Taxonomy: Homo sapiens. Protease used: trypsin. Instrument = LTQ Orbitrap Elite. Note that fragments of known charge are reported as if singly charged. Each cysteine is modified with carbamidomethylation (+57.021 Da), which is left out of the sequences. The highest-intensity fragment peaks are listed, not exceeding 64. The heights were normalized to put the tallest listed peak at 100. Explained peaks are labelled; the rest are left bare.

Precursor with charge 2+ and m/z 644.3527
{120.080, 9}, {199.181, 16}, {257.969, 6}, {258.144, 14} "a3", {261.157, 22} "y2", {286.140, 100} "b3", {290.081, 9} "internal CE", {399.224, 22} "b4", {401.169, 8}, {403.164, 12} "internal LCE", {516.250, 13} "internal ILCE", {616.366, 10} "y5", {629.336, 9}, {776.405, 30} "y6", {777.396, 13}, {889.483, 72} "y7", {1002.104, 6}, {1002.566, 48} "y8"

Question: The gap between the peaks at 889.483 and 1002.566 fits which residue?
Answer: Delta = 113.083; match: leucine or isoleucine (L/I) (residue mass 113.084).

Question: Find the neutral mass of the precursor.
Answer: By the relation M = (m/z − 1.00728) × 2, M is 1286.691 Da.

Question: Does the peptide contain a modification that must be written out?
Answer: No.

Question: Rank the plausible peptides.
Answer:
* DGIILCELINK, 99%

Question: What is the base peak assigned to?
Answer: That peak, m/z 286.140, is b3: the first 3 residues (DGI), charge 1+.

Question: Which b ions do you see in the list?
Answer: b3 and b4.